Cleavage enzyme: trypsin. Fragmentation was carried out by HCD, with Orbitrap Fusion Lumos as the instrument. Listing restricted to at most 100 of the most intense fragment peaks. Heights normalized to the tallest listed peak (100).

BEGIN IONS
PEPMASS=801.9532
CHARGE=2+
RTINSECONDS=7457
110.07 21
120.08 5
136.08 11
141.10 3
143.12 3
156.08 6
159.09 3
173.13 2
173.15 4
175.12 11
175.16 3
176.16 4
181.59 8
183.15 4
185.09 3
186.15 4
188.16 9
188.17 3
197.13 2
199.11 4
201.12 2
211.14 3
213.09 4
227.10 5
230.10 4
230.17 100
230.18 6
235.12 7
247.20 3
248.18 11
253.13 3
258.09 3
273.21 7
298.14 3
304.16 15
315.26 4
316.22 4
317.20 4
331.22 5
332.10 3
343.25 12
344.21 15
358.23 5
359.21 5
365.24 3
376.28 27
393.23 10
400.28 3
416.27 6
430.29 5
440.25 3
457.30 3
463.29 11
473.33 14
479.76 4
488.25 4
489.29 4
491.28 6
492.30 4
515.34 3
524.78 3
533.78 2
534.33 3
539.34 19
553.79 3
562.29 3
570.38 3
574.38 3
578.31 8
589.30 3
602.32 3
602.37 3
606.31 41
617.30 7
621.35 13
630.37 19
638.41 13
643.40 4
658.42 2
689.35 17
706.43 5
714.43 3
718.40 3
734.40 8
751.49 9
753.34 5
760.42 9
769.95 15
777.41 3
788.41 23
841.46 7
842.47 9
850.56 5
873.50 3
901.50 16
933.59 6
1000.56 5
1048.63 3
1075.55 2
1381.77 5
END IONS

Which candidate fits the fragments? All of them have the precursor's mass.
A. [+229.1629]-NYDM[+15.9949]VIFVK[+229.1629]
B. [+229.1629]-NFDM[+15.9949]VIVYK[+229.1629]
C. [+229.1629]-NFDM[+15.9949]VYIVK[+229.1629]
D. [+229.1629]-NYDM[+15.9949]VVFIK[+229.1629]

B

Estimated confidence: 0.99
Peaks accounted for:
120.08,imm(F)
136.08,imm(Y)
230.17,intact tag
316.22,a1
344.21,b1
376.28,y1
463.29,a2
491.28,b2
539.34,y2
578.31,a3
606.31,b3
621.35,y8-H2O(2+)
638.41,y3
689.35,b4-CH4SO
751.49,y4
753.34,b4
769.95,precursor-CH4SO(2+)
788.41,b5-CH4SO
850.56,y5
901.50,b6-CH4SO
933.59,y6-CH4SO
1000.56,b7-CH4SO
1048.63,y7-CH4SO